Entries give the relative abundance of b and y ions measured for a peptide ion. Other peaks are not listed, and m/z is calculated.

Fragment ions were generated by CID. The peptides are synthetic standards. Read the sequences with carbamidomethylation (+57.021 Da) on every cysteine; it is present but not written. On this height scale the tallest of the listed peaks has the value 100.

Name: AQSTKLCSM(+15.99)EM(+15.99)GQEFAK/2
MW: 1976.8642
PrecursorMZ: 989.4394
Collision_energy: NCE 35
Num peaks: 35
365.218 24 y3
388.183 6 b4
494.261 27 y4
516.278 12 b5
595.247 6 y10++
622.320 9 y5
629.362 55 b6
678.783 6 b12++
679.341 36 y6
731.804 6 y12++
742.813 6 b13++
789.392 42 b7
795.852 27 y13++
807.334 12 b14++
826.376 45 y7
846.375 27 y14++
876.424 18 b8
880.868 18 b15++
889.892 100 y15++
916.387 39 b16++
953.921 27 y16++
955.419 21 y8
1023.460 9 b9
1102.454 12 y9
1152.502 24 b10
1189.486 52 y10
1299.538 18 b11
1349.517 82 y11
1356.559 9 b12
1462.601 82 y12
1484.618 12 b13
1590.696 6 y13
1613.660 18 b14
1760.729 6 b15
1831.766 3 b16

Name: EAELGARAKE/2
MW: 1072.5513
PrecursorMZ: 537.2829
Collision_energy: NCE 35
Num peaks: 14
201.087 8 b2
330.130 33 b3
372.722 42 y7++
437.243 33 y8++
443.214 17 b4
463.756 42 b9++
472.762 33 y9++
503.294 17 y4
574.331 17 y5
631.352 100 y6
727.373 17 b7
744.436 50 y7
798.410 17 b8
926.505 17 b9

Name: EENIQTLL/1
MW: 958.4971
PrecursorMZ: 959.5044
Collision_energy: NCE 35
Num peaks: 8
373.135 2 b3
474.292 9 y4
486.219 5 b4
587.376 4 y5
614.278 9 b5
701.419 2 y6
715.326 20 b6
828.410 100 b7

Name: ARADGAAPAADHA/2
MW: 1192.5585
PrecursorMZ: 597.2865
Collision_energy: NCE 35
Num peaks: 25
227.114 16 y2
228.146 2 b2
299.183 1 b3
307.156 2 b7++
342.141 9 y3
355.683 6 b8++
413.178 5 y4
414.210 36 b4
426.720 2 b10++
471.231 2 b5
484.215 5 y5
542.268 9 b6
552.763 100 b12++
561.768 36 y12++
581.268 34 y6
613.305 44 b7
652.305 6 y7
710.358 2 b8
723.342 2 y8
780.363 27 y9
781.395 21 b9
852.432 23 b10
895.390 2 y10
966.428 5 y11
967.459 76 b11

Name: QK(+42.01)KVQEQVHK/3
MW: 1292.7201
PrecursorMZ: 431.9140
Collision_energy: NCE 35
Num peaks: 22
147.113 24 y1
256.153 13 y4++
263.671 4 b4++
284.172 12 y2
299.171 6 b2
320.674 8 y5++
327.700 3 b5++
383.240 57 y3
384.704 13 y6++
392.222 17 b6++
434.238 4 y7++
456.251 3 b7++
498.285 60 y8++
505.785 4 b8++
511.299 19 y4
526.335 12 b4
574.315 100 b9++
583.338 52 y9++
640.341 20 y5
768.400 3 y6
783.436 1 b6
1010.563 1 b8

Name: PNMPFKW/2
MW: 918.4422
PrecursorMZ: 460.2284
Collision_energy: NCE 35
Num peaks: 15
205.097 73 y1
212.103 45 b2
289.160 2 y4++
333.192 10 y2
343.143 40 b3
354.681 23 y5++
358.183 8 b6++
411.702 2 y6++
440.196 15 b4
480.261 4 y3
577.313 70 y4
587.265 100 b5
708.354 53 y5
715.360 48 b6
822.397 9 y6

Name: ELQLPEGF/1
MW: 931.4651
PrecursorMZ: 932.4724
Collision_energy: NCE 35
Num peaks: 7
371.193 3 b3
449.203 100 y4
484.277 10 b4
562.287 17 y5
690.346 7 y6
710.372 5 b6
767.393 14 b7